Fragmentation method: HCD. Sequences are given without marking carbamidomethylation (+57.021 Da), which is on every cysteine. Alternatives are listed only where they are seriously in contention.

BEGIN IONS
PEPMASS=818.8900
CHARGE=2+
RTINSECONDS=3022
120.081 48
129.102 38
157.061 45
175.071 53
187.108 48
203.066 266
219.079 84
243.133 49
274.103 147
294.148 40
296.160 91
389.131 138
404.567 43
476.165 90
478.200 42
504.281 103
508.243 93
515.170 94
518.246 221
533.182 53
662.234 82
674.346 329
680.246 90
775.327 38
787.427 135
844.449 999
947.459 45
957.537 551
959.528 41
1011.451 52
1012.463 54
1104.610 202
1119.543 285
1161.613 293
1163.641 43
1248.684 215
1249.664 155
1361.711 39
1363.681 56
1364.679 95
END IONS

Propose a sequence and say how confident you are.
SDADSGFLGLRPTSVD (99%)

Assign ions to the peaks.
imm(F) (120.081), a2+ (175.071), internal SV (187.108), b2+ (203.066), b3+ (274.103), b4+ (389.131), b5+ (476.165), b6-H2O+ (515.170), y5+ (518.246), b6+ (533.182), b7-H2O+ (662.234), y6+ (674.346), b7+ (680.246), b8-H2O+ (775.327), y7+ (787.427), y8+ (844.449), y9+ (957.537), y10+ (1104.610), b11+ (1119.543), y11+ (1161.613), y13+ (1363.681)

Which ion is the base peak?
At m/z 844.449 the ion is y8+, which denotes the last 8 residues (GLRPTSVD), charge 1+.

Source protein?
Ribosome biogenesis protein NOP53 (NOP53, Q9NZM5), residues 16 to 31.

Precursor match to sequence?
From the calculated m/z, 818.8943, an error of -5.2 ppm follows.

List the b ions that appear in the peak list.
b2, b3, b4, b5, b6, b7 and b11.